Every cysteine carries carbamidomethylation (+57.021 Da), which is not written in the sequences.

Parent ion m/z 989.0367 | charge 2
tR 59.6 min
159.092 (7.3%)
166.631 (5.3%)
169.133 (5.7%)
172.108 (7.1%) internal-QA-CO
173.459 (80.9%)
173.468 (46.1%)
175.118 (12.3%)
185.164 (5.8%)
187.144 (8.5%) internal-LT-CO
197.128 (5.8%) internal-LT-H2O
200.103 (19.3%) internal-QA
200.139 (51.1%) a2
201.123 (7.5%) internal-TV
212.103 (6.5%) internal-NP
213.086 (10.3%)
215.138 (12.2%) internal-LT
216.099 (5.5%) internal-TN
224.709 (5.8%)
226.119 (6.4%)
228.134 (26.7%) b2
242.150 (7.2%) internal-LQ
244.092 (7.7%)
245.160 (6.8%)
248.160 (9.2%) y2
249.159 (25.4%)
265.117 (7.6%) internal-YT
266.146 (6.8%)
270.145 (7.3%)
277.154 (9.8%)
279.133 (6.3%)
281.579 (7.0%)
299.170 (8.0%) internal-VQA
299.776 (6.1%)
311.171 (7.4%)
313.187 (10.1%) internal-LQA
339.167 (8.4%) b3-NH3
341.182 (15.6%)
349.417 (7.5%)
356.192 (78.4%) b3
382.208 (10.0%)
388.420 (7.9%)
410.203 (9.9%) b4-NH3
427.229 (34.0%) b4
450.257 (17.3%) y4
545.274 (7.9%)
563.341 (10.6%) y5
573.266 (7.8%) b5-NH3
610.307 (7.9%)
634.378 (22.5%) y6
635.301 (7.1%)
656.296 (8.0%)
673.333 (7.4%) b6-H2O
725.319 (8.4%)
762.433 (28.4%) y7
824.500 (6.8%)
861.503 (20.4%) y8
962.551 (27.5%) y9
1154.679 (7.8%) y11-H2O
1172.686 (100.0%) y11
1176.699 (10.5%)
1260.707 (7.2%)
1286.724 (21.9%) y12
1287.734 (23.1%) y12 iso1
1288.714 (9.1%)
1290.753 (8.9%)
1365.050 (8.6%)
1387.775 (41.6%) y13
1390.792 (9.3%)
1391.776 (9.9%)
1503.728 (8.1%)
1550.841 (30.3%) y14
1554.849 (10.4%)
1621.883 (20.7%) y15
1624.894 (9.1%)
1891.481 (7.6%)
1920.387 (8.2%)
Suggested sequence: NLQAYTNPLTVQALTTTK
Match probability: 0.99
Mods: none
Theoretical neutral mass: 1976.0579 Da
Bond coverage: 13 of 17
Residues the ladder does not order: N1-L2, P8-L9, T17-K18

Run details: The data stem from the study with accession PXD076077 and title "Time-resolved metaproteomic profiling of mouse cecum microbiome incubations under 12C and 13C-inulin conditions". Digestion: trypsin. How were the spectra acquired? On Orbitrap Fusion, using HCD.